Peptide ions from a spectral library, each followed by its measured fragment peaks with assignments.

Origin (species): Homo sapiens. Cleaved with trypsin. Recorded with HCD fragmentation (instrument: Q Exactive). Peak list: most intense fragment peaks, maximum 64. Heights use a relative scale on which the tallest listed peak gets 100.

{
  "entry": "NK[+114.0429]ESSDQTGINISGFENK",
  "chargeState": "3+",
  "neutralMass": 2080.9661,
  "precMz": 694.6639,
  "data": {"681.323": [100.0, "y6"],"908.451": [53.4, "y8"],"261.156": [50.9, "y2"],"200.140": [44.5, "int IN-28"],"120.081": [41.5, "imm(F)"],"357.189": [40.6, "b2"],"129.103": [39.4, "y1-18"],"594.289": [37.1, "y5"],"228.135": [31.5, "int IN"],"794.406": [28.5, "y7"],"143.118": [28.4, "int GI-28"],"372.189": [26.8, "y3-18"],"147.113": [26.4, "y1"],"218.333": 25.0,"486.234": [19.0, "b3"],"390.199": [18.8, "y3"],"1061.442": [17.5, "b9"],"110.072": 15.5,"285.157": [14.5, "int GIN"],"226.119": 14.4,"102.056": [13.6, "imm(E)"],"130.087": [13.6, "y1-17"],"244.130": [13.2, "y2-17"],"171.113": [12.8, "int GI"],"101.072": [12.7, "imm(Q)"],"136.076": 12.5,"775.325": [12.4, "b6"],"271.141": 11.5,"243.146": [11.4, "y2-18"],"891.426": [11.3, "y8-17"],"175.119": 11.1,"1148.573": 11.0,"244.093": [10.9, "int DQ"],"522.724": [10.6, "b9-18^2+ isotope"],"242.150": 10.0,"159.077": [9.7, "int TG"],"421.173": [9.0, "int SGFE"],"513.712": 9.0,"131.118": 9.0,"903.382": [9.0, "b7"],"1078.552": [8.9, "y10"],"354.178": 8.9,"340.162": [8.9, "b2-17"],"337.151": 8.7,"537.267": [8.7, "y4"],"292.130": [8.6, "int SGF"],"522.227": [8.3, "b9-18^2+"],"183.113": [8.2, "int IS-18"],"389.253": 7.9,"469.206": [7.8, "b3-17"],"199.181": 7.5,"277.119": [7.4, "int FE"],"664.300": [7.4, "y6-17"],"1019.562": 7.2,"493.714": [7.1, "b8-18^2+"],"573.265": [7.1, "b4"],"300.167": 7.1,"355.162": 6.9,"1044.432": [6.9, "b9-17"],"890.528": 6.7,"201.124": [6.6, "int IS"],"212.103": 6.6,"129.067": 6.5,"791.451": 6.0}
}
Confidence: very strong, 99%

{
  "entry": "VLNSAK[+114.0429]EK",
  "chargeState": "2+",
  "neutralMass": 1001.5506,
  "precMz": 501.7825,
  "data": {"185.165": [100.0, "a2"],"790.408": [55.0, "y6"],"213.160": [29.8, "b2"],"676.365": [25.5, "y5"],"518.295": [17.3, "y3"],"773.382": [13.3, "y6-17"],"589.332": [12.7, "y4"],"903.492": [9.2, "y7"],"372.189": [7.2, "int K[+114.0429]E"],"228.135": [5.8, "int LN"],"772.397": [5.7, "y6-18"],"129.103": [5.6, "y1-18"],"202.083": [5.5, "int NS"],"258.145": [5.0, "y2-18"],"401.215": [5.0, "int SAK[+114.0429]"],"276.156": [4.6, "y2"],"515.258": [4.4, "int NSAK[+114.0429]"],"147.113": [4.4, "y1"],"314.183": [4.0, "int AK[+114.0429]"],"644.301": 3.9,"273.120": [3.1, "int NSA"],"271.140": 3.0,"327.203": [2.9, "b3"],"530.258": [2.9, "int SAK[+114.0429]E"],"130.087": [2.9, "y1-17"],"443.222": 2.6,"886.466": [2.5, "y7-17"],"240.134": 2.5,"354.178": [2.3, "int K[+114.0429]E-18"],"658.353": [2.3, "y5-18"],"141.103": 2.2,"733.385": 2.2,"387.194": [2.1, "y6-17^2+"],"174.088": [2.1, "int NS-28"],"297.156": [2.0, "int LNS-18"],"315.167": [2.0, "int LNS"],"452.250": [2.0, "y7^2+"],"290.146": 1.9,"498.233": 1.8,"218.945": 1.7,"443.735": [1.6, "y7-17^2+"],"183.113": 1.5,"243.146": 1.5,"211.108": 1.4,"627.275": 1.4,"434.731": 1.3,"755.370": 1.2,"157.062": 1.2,"386.704": [1.2, "y6-18^2+"],"218.931": 1.1,"512.248": 1.1,"327.167": 1.1,"411.201": 1.1,"115.051": 1.1,"200.140": [1.1, "int LN-28"],"189.160": 1.1,"157.171": 1.0}
}
Confidence: very strong, 99%

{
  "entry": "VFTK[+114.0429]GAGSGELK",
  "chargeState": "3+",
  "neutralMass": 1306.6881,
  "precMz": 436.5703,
  "data": {"375.768": 100.0,"148.097": 95.7,"120.081": [89.4, "imm(F)"],"102.092": 54.1,"219.150": [53.9, "a2"],"718.376": 43.7,"129.103": [34.2, "y1-18"],"724.512": 30.3,"260.197": [27.6, "y2"],"590.316": [25.6, "y6"],"147.113": [24.7, "y1"],"688.440": 19.9,"585.376": 19.6,"123.117": 15.5,"247.145": [15.1, "b2"],"130.087": [14.8, "y1-17"],"271.140": 13.6,"446.262": [11.7, "y4"],"385.271": 11.2,"219.594": 9.9,"567.366": 8.9,"166.159": 8.6,"452.251": 8.2,"115.051": 8.2,"187.144": 8.1,"533.295": [8.1, "y5"],"661.353": [8.1, "y7"],"480.760": [7.5, "y9^2+"],"221.129": 7.0,"110.072": 6.9,"141.103": 6.2,"274.104": [6.0, "int SGE"],"176.107": 5.8,"531.284": [5.8, "y10^2+"],"225.173": 5.5,"243.146": 5.4,"284.187": 5.3,"302.403": 5.3,"187.072": 5.1,"362.760": 5.1,"441.173": 4.9,"554.258": 4.8,"423.323": 4.7,"242.187": [4.7, "y2-18"],"344.193": 4.7,"175.119": 4.6,"258.145": [4.6, "y5-18^2+"],"187.108": 4.6,"219.583": 4.5,"541.349": 4.5,"249.124": 4.3,"423.738": 4.3,"203.103": 4.2,"502.776": 4.2,"102.056": [4.1, "imm(E)"],"491.265": [4.0, "int FTK[+114.0429]"],"371.205": [3.9, "int K[+114.0429]GA"],"326.183": 3.9,"101.072": 3.7,"267.151": [3.7, "y5^2+"],"253.130": 3.6,"205.155": 3.6,"129.066": 3.6,"218.459": 3.5}
}
Confidence: very strong, 99%

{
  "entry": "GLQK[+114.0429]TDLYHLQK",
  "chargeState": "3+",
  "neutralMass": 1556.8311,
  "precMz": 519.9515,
  "data": {"143.118": [100.0, "a2"],"237.124": 45.2,"136.076": [29.9, "imm(Y)"],"110.072": [25.5, "imm(H)"],"129.103": [24.0, "y1-18"],"604.351": 23.8,"101.072": [22.0, "imm(Q)"],"603.348": 20.9,"147.113": [20.5, "y1"],"171.113": [17.5, "b2"],"300.063": 16.3,"299.062": 15.3,"525.316": [15.2, "y4"],"258.145": [14.0, "y2-17"],"130.087": [13.9, "y1-17"],"388.256": [13.5, "y3"],"688.378": [10.6, "y5"],"265.119": 10.1,"251.151": [8.8, "int HL"],"275.172": [8.6, "y2"],"438.568": 8.5,"263.161": [8.4, "y4^2+"],"240.135": 8.3,"475.308": 7.8,"354.178": 7.8,"257.161": [7.7, "y2-18"],"115.051": 7.6,"297.156": 6.8,"474.305": 6.8,"1017.540": [6.5, "y8"],"414.217": [6.4, "int LYH"],"175.119": 6.4,"167.056": 6.1,"141.103": 6.0,"685.863": [5.8, "y10-17^2+"],"218.669": 5.5,"120.082": 5.4,"491.745": 5.4,"657.351": 5.3,"375.235": 5.1,"801.464": [4.9, "y6"],"628.843": 4.7,"916.487": [4.6, "y7"],"301.130": [4.5, "int YH"],"173.129": 4.5,"242.150": [4.5, "int LQ"],"457.576": 4.4,"416.036": 4.3,"685.367": [4.3, "y10-18^2+"],"345.977": 4.1,"239.150": 4.0,"344.694": [4.0, "y5^2+"],"419.561": 3.8,"401.236": [3.6, "y6^2+"],"201.124": 3.6,"630.342": [3.3, "y9^2+"],"149.045": 3.3,"743.375": 3.2,"217.082": [3.2, "int TD"],"344.977": 3.0,"218.656": 2.9,"845.418": 2.9,"131.118": 2.9,"360.030": 2.8}
}
Confidence: very strong, 99%

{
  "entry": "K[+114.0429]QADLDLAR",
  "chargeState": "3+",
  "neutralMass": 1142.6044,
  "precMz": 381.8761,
  "data": {"173.129": 100.0,"359.241": [58.9, "y3"],"201.124": 55.0,"474.269": [51.5, "y4"],"175.119": [51.0, "y1"],"129.103": 45.0,"246.157": [44.6, "y2"],"143.118": 41.7,"110.072": 36.6,"120.081": 34.8,"182.082": 24.1,"147.113": 23.8,"136.076": 21.5,"130.087": 19.6,"364.176": 18.7,"218.003": 18.1,"557.270": [18.0, "b4"],"587.354": [17.7, "y5"],"141.103": 16.8,"371.205": [15.2, "b2"],"115.051": 13.5,"260.172": 12.4,"158.093": [12.3, "y1-17"],"364.139": 12.0,"700.412": 11.1,"229.128": [10.4, "y2-17"],"613.380": 10.3,"229.118": 9.8,"364.216": 8.9,"354.178": [8.7, "b2-17"],"187.144": 8.6,"363.195": 8.1,"258.145": 8.1,"139.087": 7.6,"116.071": 7.4,"183.113": 7.3,"101.072": [7.2, "imm(Q)"],"240.135": 7.1,"123.081": 6.9,"177.593": [6.7, "b2-17^2+"],"174.055": 6.7,"307.194": 6.6,"257.161": 6.6,"297.156": 6.5,"522.232": 6.5,"224.013": 6.4,"346.130": 6.2,"702.378": [6.1, "y6"],"442.242": [6.0, "b3"],"363.160": 6.0,"157.134": 5.9,"274.188": 5.9,"251.151": 5.8,"187.072": 5.7,"169.079": 5.4,"421.257": 5.3,"363.991": 5.3,"165.055": 5.3,"129.066": 5.2,"167.082": 5.2,"102.056": 5.0,"260.198": 5.0,"244.129": 4.9,"112.088": [4.9, "imm(R-17)"]}
}
Confidence: very strong, 99%